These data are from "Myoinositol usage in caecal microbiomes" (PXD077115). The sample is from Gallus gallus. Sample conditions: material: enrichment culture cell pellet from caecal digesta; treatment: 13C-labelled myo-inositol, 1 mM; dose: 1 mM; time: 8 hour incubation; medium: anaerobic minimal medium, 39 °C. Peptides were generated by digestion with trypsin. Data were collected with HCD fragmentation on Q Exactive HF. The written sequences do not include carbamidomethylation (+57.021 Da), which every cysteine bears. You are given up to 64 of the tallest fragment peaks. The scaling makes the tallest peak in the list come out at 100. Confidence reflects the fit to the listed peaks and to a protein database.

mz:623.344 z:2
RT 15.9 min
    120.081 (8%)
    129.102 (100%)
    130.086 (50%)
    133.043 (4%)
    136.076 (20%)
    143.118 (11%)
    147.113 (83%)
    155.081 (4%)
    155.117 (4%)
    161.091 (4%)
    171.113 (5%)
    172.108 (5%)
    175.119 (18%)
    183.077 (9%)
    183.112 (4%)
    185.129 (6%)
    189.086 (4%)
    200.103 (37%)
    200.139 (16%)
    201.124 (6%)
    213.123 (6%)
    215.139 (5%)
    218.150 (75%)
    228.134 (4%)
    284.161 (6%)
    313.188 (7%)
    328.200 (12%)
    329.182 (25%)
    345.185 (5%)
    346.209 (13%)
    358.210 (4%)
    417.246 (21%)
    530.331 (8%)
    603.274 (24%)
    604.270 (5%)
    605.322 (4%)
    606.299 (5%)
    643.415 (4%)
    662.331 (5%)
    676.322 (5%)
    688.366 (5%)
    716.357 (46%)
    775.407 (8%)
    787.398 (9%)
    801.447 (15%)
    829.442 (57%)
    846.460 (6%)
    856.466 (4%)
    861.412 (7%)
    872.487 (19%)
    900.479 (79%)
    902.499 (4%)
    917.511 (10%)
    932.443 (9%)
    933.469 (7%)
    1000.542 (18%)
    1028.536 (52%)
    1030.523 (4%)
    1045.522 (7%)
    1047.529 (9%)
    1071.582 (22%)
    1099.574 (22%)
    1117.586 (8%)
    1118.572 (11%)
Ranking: {"TSREEILAQAK": "99%"}
Molecular formula: C52H92N16O19 | Calculated mass: 1244.6725 Da | Backbone bonds with an ion: 8 of 10 | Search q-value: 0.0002 | Protein match: Myosin-9 (MYH9, P14105) | Taxon: Gallus gallus | Measured neutral mass: 1244.673 Da
Assigned peaks: 129.102 is y1-H2O | 130.086 is y1-NH3 | 147.113 is y1 | 161.091 is a2 | 172.108 is internal AQ-CO | 185.129 is internal LA | 189.086 is b2 | 200.103 is internal AQ | 200.139 is y2-H2O | 201.124 is y2-NH3 | 218.150 is y2 | 313.188 is internal LAQ | 328.200 is y3-H2O | 329.182 is y3-NH3 | 345.185 is b3 | 346.209 is y3 | 417.246 is y4 | 530.331 is y5 | 603.274 is b5 | 643.415 is y6 | 688.366 is a6 | 716.357 is b6 | 801.447 is a7 | 829.442 is b7 | 872.487 is a8 | 900.479 is b8 | 1000.542 is a9 | 1028.536 is b9 | 1071.582 is a10 | 1099.574 is b10